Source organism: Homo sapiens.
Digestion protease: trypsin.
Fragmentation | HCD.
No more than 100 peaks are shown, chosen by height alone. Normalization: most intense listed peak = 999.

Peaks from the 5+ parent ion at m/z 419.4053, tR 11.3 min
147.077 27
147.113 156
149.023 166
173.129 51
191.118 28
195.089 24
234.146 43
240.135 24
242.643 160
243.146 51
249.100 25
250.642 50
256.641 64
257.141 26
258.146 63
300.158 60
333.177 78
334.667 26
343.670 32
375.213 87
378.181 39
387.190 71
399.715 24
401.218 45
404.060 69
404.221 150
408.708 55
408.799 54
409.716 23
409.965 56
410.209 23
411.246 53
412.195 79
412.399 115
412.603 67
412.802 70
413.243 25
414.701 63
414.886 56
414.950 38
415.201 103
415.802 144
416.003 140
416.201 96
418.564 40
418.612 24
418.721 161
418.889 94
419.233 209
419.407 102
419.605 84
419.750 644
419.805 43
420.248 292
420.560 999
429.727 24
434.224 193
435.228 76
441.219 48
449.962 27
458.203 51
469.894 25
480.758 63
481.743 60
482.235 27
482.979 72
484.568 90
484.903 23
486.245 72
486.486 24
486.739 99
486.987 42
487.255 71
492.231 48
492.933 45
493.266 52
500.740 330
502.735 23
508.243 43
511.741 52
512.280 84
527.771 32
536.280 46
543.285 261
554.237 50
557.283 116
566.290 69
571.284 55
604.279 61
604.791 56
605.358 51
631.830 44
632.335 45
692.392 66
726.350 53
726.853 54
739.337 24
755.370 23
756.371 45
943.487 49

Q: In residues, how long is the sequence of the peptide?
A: The peptide is 19 residues long.

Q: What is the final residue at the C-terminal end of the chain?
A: Lysine, symbol K.

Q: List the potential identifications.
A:
1) AFRHSSSLGQHENAHTGEK - 0.99

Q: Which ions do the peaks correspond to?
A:
y1 +K: 147.113
y3 +GE: 333.177
y4 +T: 434.224
y5 +H: 571.284
y7 +NA: 756.371
y9^2 +HE: 511.741
y11^2 +GQ: 604.279
y13^3 +SL: 469.894
b3 +AFR: 375.213
b4 +H: 512.280
b4^2: 256.641
b5^2 +S: 300.158
b6^2 +S: 343.670
b7^2 +S: 387.190
b9 +LG: 943.487
b10^2 +Q: 536.280
b11^2 +H: 604.791
b13^2 +EN: 726.350
b13^3: 484.568
b14^3 +A: 508.243
y2-H2O: 258.146
y7-NH3: 739.337
y9-H2O^2: 502.735
b6-H2O^2: 334.667
b7-H2O: 755.370
b7-H2O^2: 378.181
a2: 191.118
precursor-H2O^5: 415.802
precursor-NH3^5: 416.003
precursor^5: 419.407
b4^2+i: 257.141
precursor-NH3^5+i: 416.201
precursor^5+i: 419.605
precursor^5+2i: 419.805
y4+i: 435.228
b13^3+i: 484.903
b13^2+i: 726.853

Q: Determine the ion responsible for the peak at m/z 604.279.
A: That's y11^2 at m/z 604.279, in other words the last 11 residues (GQHENAHTGEK), charge 2+.